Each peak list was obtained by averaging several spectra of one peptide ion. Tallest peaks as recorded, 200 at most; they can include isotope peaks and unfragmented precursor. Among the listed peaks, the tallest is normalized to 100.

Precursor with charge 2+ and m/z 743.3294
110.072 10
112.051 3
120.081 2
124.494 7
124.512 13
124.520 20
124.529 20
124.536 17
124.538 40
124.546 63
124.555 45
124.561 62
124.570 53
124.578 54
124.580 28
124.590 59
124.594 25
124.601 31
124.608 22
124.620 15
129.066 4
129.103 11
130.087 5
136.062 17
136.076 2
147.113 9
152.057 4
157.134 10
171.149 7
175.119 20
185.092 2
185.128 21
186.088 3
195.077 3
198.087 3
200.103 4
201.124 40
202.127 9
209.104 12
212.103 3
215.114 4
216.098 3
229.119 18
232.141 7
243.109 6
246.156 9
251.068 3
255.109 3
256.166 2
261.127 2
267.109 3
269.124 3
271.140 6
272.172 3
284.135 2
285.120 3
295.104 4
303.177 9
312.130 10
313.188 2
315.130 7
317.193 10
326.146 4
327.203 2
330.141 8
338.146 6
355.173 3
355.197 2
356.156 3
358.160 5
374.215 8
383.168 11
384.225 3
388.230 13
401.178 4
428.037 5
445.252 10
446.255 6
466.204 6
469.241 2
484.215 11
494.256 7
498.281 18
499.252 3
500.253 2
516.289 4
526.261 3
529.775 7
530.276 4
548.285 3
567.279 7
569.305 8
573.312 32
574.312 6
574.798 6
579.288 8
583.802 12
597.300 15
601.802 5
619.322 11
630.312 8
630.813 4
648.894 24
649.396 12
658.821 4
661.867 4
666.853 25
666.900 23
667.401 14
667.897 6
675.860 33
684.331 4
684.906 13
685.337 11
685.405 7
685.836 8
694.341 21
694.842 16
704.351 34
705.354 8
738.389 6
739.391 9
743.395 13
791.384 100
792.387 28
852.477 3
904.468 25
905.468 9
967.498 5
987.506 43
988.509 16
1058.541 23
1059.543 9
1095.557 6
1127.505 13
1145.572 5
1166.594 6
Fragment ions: 175.119 y1 +R, 246.156 y2 +A, 317.193 y3 +A, 388.230 y4 +A, 516.289 y5 +Q, 573.312 y6 +G, 704.351 y7 +M, 791.384 y8 +S, 904.468 y9 +L, 129.066 b2 +AG, 186.088 b3 +G, 243.109 b4 +G, 330.141 b5 +S, 401.178 b6 +A, 987.506 y10-H3PO4, 494.256 y10-H3PO4 2+, 1058.541 y11-H3PO4, 529.775 y11-H3PO4 2+, 1145.572 y12-H3PO4, 601.802 y13-H3PO4 2+, 630.312 y14-H3PO4 2+, 658.821 y15-H3PO4 2+, 312.130 b5-H2O, 383.168 b6-H2O, 484.215 b7-H3PO4, 597.300 b8-H3PO4, 684.331 b9-H3PO4, 215.114 a4, 694.341 p-H3PO4 2+, 198.087 int. GSA-H2O, 216.098 int. GSA, 271.140 int. QAA, 530.276 y11-H3PO4 2+ 13C, 574.312 y6 13C, 630.813 y14-H3PO4 2+ 13C, 694.842 p-H3PO4 2+ 13C, 705.354 y7 13C, 792.387 y8 13C, 905.468 y9 13C, 988.509 y10-H3PO4 13C, 1059.543 y11-H3PO4 13C
Leading candidate: AGGGSAT(+79.97)LSMGQAAAR - 0.99
Elemental formula: C55H97N20O24PS
Calculated monoisotopic mass: 1484.6443 Da
Share of listed intensity explained: 32%
Protein match: Malate dehydrogenase (mdh, P61889)
Protein positions: 218-233

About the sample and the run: Derived from Escherichia coli. Precursor fragmentation: HCD.